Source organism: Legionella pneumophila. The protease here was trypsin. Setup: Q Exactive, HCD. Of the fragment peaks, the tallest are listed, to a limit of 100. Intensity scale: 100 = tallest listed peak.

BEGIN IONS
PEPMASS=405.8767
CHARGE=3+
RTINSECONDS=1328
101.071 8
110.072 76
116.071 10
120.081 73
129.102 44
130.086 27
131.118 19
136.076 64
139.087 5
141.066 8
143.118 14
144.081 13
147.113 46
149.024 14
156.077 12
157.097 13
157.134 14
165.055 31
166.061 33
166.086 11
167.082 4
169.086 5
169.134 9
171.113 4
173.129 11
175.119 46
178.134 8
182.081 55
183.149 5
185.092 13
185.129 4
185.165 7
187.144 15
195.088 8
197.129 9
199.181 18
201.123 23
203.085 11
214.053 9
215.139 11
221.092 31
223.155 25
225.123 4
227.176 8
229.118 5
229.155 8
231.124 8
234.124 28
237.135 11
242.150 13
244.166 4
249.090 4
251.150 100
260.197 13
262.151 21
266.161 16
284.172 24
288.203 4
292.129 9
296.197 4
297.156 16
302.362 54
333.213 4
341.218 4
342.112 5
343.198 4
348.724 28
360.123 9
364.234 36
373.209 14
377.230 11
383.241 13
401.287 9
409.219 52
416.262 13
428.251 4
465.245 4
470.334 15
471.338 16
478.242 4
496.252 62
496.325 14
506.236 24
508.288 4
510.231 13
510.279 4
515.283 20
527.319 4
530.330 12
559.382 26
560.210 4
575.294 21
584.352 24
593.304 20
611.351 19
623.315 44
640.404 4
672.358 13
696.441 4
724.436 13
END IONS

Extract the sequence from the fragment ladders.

Precursor neutral mass is 1214.608 Da (m/z 405.8767, charge state 3+).

y fragments, read from the C-terminus, starting with one water and one proton (19.018):
y1 175.119: +156.101 = R
y2 262.151: +87.032 = S
y3 409.219: +147.068 = F
y4 496.252: +87.033 = S
y5 593.304: +97.052 = P
Subtracting the last y ion from MH+: 622.31 = residues not identified by this step

From the N-terminus, the b series, with one proton (1.007) as its origin:
b2 251.150: +250.143 = tentatively H + L/I, order unknown
b3 364.234: +113.084 = L/I
b5 508.288: +144.054 = tentatively G + S, order unknown
b6 623.315: +115.027 = D

Reading, N- to C-terminus: (250.143 Da)L(144.054 Da)DPSFSR (unresolved stretches are given as masses). I and L are not distinguished.

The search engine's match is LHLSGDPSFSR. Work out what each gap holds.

250.143 Da is LH, whose residues add up to 250.143.
144.054 Da is SG, whose residues add up to 144.053.
Its calculated mass is 1214.604 Da, and the precursor gives 1214.608.

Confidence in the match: high, 99%
Annotated peaks: imm. H at 110.072; imm. F at 120.081; y1 at 175.119; a2 at 223.155; b2 at 251.150; y2 at 262.151; y5++ at 297.156; b3 at 364.234; y3 at 409.219; y4-H2O at 478.242; y4 at 496.252; b5 at 508.288; y5-H2O at 575.294; y5 at 593.304; b6 at 623.315